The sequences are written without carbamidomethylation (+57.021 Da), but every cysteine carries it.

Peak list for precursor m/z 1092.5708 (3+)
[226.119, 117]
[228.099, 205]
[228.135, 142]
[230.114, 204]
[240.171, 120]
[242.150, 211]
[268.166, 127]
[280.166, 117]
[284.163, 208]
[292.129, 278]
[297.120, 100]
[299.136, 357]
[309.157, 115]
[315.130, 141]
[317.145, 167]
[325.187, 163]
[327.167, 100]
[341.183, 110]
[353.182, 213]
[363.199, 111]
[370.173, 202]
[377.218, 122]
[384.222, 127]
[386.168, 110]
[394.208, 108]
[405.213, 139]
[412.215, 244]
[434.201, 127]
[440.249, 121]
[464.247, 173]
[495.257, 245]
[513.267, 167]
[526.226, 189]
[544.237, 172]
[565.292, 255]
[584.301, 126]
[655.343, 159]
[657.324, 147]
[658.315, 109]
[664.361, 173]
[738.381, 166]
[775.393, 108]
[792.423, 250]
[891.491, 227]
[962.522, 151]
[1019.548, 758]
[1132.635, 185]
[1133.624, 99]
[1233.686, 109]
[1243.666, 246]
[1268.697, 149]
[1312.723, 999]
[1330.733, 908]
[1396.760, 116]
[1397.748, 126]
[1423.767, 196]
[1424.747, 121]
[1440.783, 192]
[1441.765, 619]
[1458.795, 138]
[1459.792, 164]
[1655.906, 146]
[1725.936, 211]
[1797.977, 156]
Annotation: none
Peptide call: unidentified

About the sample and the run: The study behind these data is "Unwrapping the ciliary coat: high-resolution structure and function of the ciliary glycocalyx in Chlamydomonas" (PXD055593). Sample: Chlamydomonas reinhardtii. Experimental condition: strain: M32; genotype: wild type; material: isolated cilia. The proteins had been digested by trypsin. Setup: Q Exactive HF, HCD.